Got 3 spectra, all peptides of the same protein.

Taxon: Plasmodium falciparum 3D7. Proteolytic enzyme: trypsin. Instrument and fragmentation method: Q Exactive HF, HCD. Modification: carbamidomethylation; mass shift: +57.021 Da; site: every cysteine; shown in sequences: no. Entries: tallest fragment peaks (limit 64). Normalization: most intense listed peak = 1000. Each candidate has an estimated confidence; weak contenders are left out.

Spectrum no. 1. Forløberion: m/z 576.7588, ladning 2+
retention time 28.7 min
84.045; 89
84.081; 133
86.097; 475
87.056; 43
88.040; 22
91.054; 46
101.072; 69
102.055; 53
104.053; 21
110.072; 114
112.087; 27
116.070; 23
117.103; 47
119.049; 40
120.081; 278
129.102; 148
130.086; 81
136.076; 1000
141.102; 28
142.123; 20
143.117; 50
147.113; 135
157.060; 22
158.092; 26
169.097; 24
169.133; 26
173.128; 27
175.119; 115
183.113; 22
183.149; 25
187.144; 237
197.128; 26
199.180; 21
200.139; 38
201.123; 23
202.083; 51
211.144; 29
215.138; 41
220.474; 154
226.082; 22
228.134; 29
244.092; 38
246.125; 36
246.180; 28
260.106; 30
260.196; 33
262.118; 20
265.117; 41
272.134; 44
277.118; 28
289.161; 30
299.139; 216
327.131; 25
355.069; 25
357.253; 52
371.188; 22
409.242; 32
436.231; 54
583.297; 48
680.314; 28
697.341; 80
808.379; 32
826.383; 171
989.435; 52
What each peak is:
- immonium Y, 136.076
- immonium F, 120.081
- a(2), 299.139
- y(6), 826.383
- y(1), 175.119
- immonium E-H2O, 84.045
- y(5), 697.341
- y(3), 436.231
- immonium E, 102.055
- y(7), 989.435
- y(4), 583.297
- y(2)-NH3, 272.134
- immonium N, 87.056
- int. EN, 244.092
- y(6)-H2O, 808.379
- y(2), 289.161
- y(5)-NH3, 680.314
- immonium R-NH3, 112.087
- y(1)-NH3, 158.092
- b(2), 327.131
- int. EN-H2O, 226.082
- int. NF, 262.118
Ranking:
1) YYENFFNR: 0.99

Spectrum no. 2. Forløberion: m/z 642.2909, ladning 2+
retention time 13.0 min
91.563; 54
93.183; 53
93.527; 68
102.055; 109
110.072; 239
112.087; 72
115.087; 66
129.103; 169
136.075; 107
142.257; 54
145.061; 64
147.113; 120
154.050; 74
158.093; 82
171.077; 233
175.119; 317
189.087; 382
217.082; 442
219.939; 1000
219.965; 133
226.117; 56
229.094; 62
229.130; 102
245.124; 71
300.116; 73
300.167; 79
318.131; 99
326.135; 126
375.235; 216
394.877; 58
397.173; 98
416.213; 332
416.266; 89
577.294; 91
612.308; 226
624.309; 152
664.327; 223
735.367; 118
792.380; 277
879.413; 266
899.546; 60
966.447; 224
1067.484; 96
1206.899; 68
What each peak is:
- b(2), 217.082
- a(2), 189.087
- y(1), 175.119
- y(8), 792.380
- y(9), 879.413
- y(10), 966.447
- y(6), 664.327
- y(3), 375.235
- y(7), 735.367
- immonium E, 102.055
- b(3), 318.131
- y(11), 1067.484
- y(5), 577.294
- y(1)-NH3, 158.093
- b(3)-H2O, 300.116
- immonium R-NH3, 112.087
- y(2)-NH3, 245.124
- int. SG, 145.061
Ranking:
1) SETSSGASSDISR: 0.99

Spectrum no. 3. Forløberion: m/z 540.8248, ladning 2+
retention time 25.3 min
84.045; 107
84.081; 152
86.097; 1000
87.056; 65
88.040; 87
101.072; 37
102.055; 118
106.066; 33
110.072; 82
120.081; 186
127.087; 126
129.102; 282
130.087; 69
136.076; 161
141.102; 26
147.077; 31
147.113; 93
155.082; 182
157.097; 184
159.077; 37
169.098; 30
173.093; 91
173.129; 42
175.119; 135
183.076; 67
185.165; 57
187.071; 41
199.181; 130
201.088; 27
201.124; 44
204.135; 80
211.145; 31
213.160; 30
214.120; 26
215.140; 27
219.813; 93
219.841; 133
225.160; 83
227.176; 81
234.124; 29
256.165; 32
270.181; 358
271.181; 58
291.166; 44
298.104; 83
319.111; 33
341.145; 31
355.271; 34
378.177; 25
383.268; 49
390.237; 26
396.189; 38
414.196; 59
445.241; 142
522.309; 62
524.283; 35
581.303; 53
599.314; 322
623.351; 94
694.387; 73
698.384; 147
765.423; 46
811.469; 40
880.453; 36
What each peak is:
- immonium L/I, 86.097
- b(3), 270.181
- y(7), 599.314
- a(2), 129.102
- b(2), 157.097
- int. GP, 155.082
- immonium K-NH3, 84.081
- y(8), 698.384
- y(5), 445.241
- int. LL-CO, 199.181
- int. GP-CO, 127.087
- y(1), 147.113
- int. LL, 227.176
- y(2), 204.135
- y(1)-NH3, 130.087
- int. VL-CO, 185.165
- y(7)-H2O, 581.303
- b(4), 383.268
- y(3), 291.166
- y(9), 811.469
- int. PPGSG, 396.189
- y(6)-H2O, 524.283
- a(4), 355.271
- int. VL, 213.160
Ranking:
1) GVLLVGPPGSGK: 0.99

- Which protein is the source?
  ATP-dependent zinc metalloprotease FTSH 1 (PF3D7_1239700, Q8I526).

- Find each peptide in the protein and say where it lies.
  YYENFFNR (51-58), GVLLVGPPGSGK (184-195), SETSSGASSDISR (484-496).

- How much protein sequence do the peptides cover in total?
  Sequence coverage: 33/880 residues, 4%.